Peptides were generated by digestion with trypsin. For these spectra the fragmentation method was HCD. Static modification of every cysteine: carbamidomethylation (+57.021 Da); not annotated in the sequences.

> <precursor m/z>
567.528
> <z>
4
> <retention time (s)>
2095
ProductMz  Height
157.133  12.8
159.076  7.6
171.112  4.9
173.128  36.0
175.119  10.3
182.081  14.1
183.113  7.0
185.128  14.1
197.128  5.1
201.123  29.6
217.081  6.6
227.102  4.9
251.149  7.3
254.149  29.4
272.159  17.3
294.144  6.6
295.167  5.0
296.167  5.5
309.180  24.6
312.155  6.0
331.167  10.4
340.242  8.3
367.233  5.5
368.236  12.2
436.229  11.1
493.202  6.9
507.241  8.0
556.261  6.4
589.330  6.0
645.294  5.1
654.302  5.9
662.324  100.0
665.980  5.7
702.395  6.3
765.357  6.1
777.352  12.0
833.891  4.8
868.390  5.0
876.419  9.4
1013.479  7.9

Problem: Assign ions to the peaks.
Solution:
159.076 → b2
173.128 → int(SL-28)
175.119 → y1
183.113 → int(SL-18)
201.123 → int(SL)
217.081 → int(SE)
227.102 → int(PE)
251.149 → int(LH)
254.149 → b3-18
272.159 → b3
312.155 → int(VDP)
436.229 → y3
507.241 → y8(2+)
556.261 → y13(3+)
645.294 → y5-17
662.324 → y5
665.980 → y16(3+)
765.357 → y12(2+)
777.352 → y6
833.891 → y13(2+)
876.419 → y7
1013.479 → y8

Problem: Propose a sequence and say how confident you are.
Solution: ASLSELHCDKLHVDPENFR (prob. 0.99)

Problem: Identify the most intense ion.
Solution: m/z 662.324 is y5: the last 5 residues (PENFR), charge 1+.

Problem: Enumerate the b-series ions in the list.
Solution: b2 and b3.

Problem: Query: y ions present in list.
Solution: y1, y3, y5, y6, y7, y8, y12, y13 and y16.

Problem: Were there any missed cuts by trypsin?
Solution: 1, after K10.